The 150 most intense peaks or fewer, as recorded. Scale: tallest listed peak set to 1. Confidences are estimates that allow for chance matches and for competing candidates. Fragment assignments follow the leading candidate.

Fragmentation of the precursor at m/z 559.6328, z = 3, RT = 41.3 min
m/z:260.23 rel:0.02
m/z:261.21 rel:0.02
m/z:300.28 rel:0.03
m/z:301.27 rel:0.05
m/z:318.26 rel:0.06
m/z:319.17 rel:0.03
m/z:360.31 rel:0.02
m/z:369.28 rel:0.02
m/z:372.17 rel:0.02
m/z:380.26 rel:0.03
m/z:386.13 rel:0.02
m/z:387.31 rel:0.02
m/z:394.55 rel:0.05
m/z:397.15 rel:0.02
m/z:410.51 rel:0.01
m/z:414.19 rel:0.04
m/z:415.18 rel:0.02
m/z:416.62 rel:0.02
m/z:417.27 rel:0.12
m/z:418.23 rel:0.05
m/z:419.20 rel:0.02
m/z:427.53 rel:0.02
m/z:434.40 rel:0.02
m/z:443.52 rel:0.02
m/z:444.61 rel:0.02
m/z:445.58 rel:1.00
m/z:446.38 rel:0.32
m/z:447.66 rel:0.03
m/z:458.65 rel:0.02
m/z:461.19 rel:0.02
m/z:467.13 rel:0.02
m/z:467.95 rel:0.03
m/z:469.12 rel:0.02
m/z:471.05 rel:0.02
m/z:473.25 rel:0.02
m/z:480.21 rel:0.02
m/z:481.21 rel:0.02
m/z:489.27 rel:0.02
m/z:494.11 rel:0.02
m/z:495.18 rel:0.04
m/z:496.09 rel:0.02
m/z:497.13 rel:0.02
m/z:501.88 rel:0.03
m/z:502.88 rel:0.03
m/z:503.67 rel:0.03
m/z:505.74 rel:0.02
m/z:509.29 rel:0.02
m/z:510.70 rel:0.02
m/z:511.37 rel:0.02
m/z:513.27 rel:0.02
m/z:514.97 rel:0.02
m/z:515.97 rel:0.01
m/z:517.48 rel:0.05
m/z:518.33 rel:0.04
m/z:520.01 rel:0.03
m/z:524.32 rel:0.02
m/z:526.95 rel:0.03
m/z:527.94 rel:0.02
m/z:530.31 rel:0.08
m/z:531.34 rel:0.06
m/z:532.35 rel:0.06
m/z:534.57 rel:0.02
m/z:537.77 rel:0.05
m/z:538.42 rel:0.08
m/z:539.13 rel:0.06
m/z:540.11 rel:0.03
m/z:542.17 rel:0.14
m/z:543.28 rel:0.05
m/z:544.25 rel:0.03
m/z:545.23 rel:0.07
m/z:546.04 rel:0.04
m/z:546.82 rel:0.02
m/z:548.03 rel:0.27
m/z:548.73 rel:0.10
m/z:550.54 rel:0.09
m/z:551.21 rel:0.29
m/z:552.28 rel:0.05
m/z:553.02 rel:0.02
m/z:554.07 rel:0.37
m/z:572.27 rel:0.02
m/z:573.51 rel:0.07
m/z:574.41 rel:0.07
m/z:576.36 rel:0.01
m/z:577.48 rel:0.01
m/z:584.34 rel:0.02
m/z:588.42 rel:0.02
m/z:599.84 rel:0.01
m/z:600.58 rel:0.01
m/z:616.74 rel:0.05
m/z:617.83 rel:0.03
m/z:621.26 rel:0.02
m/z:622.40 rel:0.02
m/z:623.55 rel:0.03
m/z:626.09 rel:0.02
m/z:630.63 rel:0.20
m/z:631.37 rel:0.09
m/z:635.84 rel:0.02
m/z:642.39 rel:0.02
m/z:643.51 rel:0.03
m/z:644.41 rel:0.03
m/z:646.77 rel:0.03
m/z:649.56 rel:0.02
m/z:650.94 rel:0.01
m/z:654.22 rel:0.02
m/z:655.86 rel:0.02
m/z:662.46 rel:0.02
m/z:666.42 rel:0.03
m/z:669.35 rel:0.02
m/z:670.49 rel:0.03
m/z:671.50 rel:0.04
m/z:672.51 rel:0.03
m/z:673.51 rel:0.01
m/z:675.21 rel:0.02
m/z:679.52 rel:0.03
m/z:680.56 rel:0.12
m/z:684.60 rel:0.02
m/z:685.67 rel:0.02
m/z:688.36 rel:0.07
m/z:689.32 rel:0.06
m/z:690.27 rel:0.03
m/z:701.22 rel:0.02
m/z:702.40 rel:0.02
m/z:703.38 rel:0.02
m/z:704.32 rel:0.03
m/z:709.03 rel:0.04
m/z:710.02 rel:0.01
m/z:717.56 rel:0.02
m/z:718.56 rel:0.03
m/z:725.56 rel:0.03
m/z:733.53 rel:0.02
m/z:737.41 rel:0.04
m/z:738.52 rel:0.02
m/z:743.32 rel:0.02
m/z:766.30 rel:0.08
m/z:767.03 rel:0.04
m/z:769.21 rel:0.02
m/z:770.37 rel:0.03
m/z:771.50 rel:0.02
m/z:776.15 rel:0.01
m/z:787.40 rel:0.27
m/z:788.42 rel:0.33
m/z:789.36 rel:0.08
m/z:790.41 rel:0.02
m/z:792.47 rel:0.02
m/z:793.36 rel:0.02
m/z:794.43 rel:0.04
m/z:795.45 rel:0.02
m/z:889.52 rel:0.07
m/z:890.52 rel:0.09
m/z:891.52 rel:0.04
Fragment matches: y3 417.27, y4 530.31, y6 787.40, y11++ 680.56, y13++ 788.42, b8 890.52, b8++ 445.58, b8 M+1 891.52
Proposed sequence: TQ[Deamidated]SKPFSIQELELR [fairly confident]
Molecular formula: C74H121N19O25
Theoretical neutral mass: 1675.8781 Da
Precursor mass error: -0.9 ppm
Bond coverage: 5 of 13
Source protein: Nuclear receptor corepressor 2 (Ncor2, Q9WU42)
Protein positions: 1980-1993
Protein's organism: Mus musculus
Measured neutral mass: 1675.877 Da

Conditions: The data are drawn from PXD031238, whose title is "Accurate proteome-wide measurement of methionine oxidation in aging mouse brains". Species of origin: Mus musculus. Cortex lysed in SDS/TEAB, oxidized with 18O or 16O H2O2, reduced, alkylated, S-trap trypsin digest; light/heavy titration mixes, high-pH C18 spin fractionation; nanoLC C18 on Orbitrap Fusion Lumos, DDA with ion-trap CID MS2. Conditions of this sample: strain: C57BL/6; material: brain cortex. Cleaved with trypsin. Spectra were recorded on Orbitrap Fusion Lumos using CID fragmentation. Fragments were measured at unit resolution, so match them within 0.5 m/z.